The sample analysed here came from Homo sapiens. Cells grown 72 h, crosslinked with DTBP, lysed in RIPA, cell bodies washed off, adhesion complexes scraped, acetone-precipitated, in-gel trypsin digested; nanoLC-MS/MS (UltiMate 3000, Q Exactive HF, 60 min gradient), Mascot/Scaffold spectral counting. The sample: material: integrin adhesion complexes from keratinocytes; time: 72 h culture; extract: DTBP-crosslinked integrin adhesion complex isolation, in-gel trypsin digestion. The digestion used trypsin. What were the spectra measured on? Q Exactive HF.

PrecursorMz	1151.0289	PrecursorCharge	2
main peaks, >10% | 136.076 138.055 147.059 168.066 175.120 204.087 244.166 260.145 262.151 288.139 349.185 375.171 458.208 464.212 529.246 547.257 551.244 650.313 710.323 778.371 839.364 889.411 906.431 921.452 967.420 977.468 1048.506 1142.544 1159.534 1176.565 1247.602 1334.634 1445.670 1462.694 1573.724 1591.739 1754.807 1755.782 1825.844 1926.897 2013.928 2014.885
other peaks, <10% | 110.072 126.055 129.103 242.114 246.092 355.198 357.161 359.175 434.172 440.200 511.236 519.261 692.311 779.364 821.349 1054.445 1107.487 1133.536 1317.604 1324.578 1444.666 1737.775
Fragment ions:
175.120 y1 +R
262.151 y2 +S
349.185 y3 +S
464.212 y4 +D
551.244 y5 +S
650.313 y6 +V
778.371 y7 +Q
906.431 y8 +Q
977.468 y9 +A
1048.506 y10 +A
1176.565 y11 +Q
1247.602 y12 +A
1334.634 y13 +S
1462.694 y14 +Q
1591.739 y15 +E
1754.807 y16 +Y
1825.844 y17 +A
1926.897 y18 +T
2013.928 y19 +S
288.139 b2 +[+43.0058]-ML
375.171 b3 +S
547.257 b5 +TA
710.323 b6 +Y
839.364 b7 +E
967.420 b8 +Q
1324.578 b12
889.411 y8-17
1159.534 y11-17
1317.604 y13-17
1445.670 y14-17
1573.724 y15-18
1737.775 y16-17
357.161 b3-18
458.208 b4-18
529.246 b5-18
692.311 b6-18
821.349 b7-18
1107.487 b10-18
147.059 a1
260.145 a2
519.261 a5
136.076 immonium Y
Leading candidate: [+43.0058]-MLSTAYEQSAQAAQQVSDSSR
ID confidence: 0.40
Observed mass: 2300.043 Da